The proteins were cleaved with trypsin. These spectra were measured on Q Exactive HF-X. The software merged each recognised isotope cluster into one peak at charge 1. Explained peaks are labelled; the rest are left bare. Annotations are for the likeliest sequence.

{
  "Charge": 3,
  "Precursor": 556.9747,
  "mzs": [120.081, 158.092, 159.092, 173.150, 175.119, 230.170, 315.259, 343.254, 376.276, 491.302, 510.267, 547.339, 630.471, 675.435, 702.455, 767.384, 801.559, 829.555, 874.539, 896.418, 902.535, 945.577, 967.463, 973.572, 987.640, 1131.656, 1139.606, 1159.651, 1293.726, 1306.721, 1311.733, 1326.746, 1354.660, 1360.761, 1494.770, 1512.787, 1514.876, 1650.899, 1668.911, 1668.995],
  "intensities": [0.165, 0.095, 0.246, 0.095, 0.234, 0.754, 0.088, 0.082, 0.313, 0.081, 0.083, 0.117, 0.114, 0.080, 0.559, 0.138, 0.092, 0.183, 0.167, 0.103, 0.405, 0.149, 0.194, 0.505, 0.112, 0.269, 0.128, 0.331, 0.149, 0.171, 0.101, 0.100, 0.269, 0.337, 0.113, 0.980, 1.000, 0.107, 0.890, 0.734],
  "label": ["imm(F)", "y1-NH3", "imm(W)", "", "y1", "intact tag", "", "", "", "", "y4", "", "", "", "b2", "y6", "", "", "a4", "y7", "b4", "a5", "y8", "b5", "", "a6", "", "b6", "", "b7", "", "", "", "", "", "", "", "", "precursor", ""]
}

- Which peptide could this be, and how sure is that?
    [+229.1629]-K[+229.1629]DAEAWFTSR 99%

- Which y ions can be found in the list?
  y1, y4, y6, y7 and y8.

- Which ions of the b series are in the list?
  b2, b4, b5, b6 and b7.

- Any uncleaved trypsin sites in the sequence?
  After K1; 1 in total.

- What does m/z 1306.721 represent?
  The ion b7 accounts for m/z 1306.721: the first 7 residues (KDAEAWF), charge 1+.